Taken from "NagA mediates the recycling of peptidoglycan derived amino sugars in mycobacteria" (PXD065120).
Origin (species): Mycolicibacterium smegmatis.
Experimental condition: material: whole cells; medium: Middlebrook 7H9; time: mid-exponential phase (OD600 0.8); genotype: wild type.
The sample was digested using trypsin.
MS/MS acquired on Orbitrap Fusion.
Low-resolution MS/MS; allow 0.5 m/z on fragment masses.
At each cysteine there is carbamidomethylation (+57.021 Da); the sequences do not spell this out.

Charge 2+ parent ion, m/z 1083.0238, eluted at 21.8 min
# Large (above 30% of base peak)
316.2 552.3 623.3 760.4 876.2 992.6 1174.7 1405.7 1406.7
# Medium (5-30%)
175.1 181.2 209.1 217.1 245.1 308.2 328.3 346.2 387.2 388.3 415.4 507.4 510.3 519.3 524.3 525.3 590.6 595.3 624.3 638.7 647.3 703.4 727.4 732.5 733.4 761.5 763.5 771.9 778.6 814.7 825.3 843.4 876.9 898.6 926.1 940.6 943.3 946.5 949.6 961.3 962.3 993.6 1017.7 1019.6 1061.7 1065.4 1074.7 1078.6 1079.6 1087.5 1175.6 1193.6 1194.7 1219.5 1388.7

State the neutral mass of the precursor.
By the relation M = (m/z − 1.00728) × 2, M is 2164.033 Da.

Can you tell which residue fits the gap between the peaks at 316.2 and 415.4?
The gap comes to 99.2. The residue that fits is valine (V), residue mass 99.1.

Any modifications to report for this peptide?
No modifications to list.

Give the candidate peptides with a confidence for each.
LMAVHAHPDDESSKGAATTAR - confident, 99%

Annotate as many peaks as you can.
{"175.1": "y_1", "217.1": "a_2", "245.1": "b_2", "316.2": "b_3", "387.2": "a_4", "415.4": "b_4", "519.3": "y_5", "524.3": "a_5", "552.3": "b_5", "595.3": "a_6", "623.3": "b_6", "624.3": "b_6 13C", "647.3": "y_7", "703.4": "y_14++", "732.5": "a_7", "760.4": "b_7", "761.5": "b_7 13C", "771.9": "y_15++", "876.2": "y_17++", "949.6": "y_10", "1017.7": "y_20-H2O++", "1078.6": "y_11", "1079.6": "y_11 13C", "1087.5": "b_10", "1193.6": "y_12", "1388.7": "y_14-NH3", "1405.7": "y_14", "1406.7": "y_14 13C"}

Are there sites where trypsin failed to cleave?
1, on the C-terminal side of K14.

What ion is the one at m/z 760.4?
For m/z 760.4, the assignment is b_7: the first 7 residues (LMAVHAH), charge 1+.